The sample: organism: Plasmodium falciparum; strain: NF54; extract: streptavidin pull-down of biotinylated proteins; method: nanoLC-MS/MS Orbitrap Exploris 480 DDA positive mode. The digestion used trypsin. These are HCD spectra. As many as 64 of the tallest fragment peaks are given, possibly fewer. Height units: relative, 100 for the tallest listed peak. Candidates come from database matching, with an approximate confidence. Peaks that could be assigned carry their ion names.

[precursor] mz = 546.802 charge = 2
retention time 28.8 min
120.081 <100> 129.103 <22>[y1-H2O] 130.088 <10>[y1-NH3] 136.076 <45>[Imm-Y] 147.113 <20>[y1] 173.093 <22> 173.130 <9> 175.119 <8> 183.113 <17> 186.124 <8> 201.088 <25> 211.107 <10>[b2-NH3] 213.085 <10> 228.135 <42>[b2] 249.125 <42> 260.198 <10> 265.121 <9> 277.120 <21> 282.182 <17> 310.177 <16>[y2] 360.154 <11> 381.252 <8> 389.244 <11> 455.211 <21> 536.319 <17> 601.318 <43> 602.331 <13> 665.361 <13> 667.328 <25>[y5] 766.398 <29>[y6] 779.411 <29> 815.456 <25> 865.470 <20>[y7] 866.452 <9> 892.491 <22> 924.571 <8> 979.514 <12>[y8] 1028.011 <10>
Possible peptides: {"LNVVEDIYK": "99%"}
Molecular formula: C50H81N11O16 | Cleavages seen: 6 of 8 | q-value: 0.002 | Residues whose order the peaks leave open: E5-I7
Probably co-isolated: AELNEFLTR (2+), giving 175.12 y1; 201.09 b2; 536.32 y4; 665.36 y5; 779.41 y6; 892.49 y7